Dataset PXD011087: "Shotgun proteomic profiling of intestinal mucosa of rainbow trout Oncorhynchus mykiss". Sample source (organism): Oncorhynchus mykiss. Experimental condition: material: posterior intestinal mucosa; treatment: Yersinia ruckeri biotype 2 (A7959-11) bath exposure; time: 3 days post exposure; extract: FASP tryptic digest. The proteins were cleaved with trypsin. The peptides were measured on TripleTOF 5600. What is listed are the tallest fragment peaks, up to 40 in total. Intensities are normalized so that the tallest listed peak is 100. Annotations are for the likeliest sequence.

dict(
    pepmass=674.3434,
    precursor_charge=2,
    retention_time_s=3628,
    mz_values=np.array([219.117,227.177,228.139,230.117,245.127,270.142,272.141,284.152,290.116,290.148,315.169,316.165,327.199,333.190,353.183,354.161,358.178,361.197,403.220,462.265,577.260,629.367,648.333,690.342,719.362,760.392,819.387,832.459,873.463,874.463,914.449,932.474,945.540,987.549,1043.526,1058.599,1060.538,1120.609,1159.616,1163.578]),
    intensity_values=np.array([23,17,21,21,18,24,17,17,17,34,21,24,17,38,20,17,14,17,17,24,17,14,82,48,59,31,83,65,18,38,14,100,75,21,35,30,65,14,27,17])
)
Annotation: y2 +WK at 333.190 | y4 +ED at 577.260 | y5 +L at 690.342 | y6 +E at 819.387 | y7 +I at 932.474 | y8 +Q at 1060.538 | y9 +V at 1159.616 | y2-17 at 316.165 | y7-18 at 914.449 | b3-18 at 270.142
Matches:
#1 TSVQIELEDWK (confidence 0.99)
Mods: none; Elemental formula: C60H94N14O21; Intensity explained: 35%; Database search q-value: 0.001; Residues whose order the peaks leave open: T1-S2, E8-D9, W10-K11